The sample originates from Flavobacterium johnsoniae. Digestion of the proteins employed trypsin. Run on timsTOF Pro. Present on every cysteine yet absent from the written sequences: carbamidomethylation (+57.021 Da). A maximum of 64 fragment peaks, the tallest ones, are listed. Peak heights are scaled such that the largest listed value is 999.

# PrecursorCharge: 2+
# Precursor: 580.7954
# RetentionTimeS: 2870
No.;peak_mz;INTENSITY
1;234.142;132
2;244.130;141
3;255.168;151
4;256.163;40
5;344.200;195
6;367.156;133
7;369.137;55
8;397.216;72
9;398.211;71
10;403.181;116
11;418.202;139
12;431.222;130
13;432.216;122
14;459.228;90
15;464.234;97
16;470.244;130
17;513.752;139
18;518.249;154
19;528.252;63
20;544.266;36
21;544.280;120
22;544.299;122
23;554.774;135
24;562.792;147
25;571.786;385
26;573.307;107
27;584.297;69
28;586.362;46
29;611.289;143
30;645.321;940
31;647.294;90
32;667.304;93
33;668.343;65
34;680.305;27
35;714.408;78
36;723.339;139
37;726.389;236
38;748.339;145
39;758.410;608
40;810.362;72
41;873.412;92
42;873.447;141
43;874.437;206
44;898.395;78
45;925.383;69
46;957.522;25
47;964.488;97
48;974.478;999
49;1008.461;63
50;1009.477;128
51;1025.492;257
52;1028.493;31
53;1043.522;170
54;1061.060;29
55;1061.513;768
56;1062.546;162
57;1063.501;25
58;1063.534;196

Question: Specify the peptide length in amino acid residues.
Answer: Residues: 10.

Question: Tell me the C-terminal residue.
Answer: K (lysine).

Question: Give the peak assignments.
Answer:
y2: 234.142
y3: 397.216
b4: 403.181
y4: 544.280
precursor-H2O^2: 571.786
y5: 645.321
y6: 758.410
y7: 873.447
y8: 974.478
y9-H2O: 1043.522
y9: 1061.513

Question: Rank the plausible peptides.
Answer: VSTDLTFYSK (prob. 99%)

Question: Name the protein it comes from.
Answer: TonB-linked outer membrane protein, SusC/RagA family (SAMN05444388_12128, A0A1M5VZ16), residues 724 to 733.